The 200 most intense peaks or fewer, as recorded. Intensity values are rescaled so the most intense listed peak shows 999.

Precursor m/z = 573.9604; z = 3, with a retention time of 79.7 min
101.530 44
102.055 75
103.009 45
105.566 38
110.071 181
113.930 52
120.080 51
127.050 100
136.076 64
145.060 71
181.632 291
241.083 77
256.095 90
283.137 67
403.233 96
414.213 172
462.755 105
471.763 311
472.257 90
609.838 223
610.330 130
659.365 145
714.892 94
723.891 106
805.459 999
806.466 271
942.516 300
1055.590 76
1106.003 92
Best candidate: GSEEVYIHPSSVLFR
Confidence: 99%
Mods: none; Molecular formula: C78H118N20O24; Calculated monoisotopic mass: 1718.8628 Da; Matched intensity: 79%; Backbone bonds with an ion: 7 of 14; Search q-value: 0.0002; From protein: Probable pre-mRNA-splicing factor ATP-dependent RNA helicase DEAH9 (At4g18465, F4JRJ6); Position in protein: 634-648; Order taken from the database: G1-S2, P9-R15
Identified fragments: 805.459 -> y7, 403.233 -> y7²⁺, 942.516 -> y8, 471.763 -> y8²⁺, 1055.590 -> y9, 609.838 -> y10²⁺, 659.365 -> y11²⁺, 723.891 -> y12²⁺, 145.060 -> b2, 462.755 -> y8-H2O²⁺, 714.892 -> y12-H2O²⁺, 127.050 -> b2-H2O, 256.095 -> b3-H2O, 414.213 -> int YIH, 102.055 -> immonium E, 110.071 -> immonium H, 120.080 -> immonium F, 136.076 -> immonium Y, 806.466 -> y7 13C

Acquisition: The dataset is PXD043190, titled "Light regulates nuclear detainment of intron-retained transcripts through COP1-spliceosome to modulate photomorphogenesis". Source species: Arabidopsis thaliana. Experimental condition: genotype: DCS3 overexpression (HA tag); treatment: immunoprecipitation bait DCS3 (HA tag). Peptides were generated by digestion with trypsin. Mass spectrometer Orbitrap Fusion, fragmentation HCD.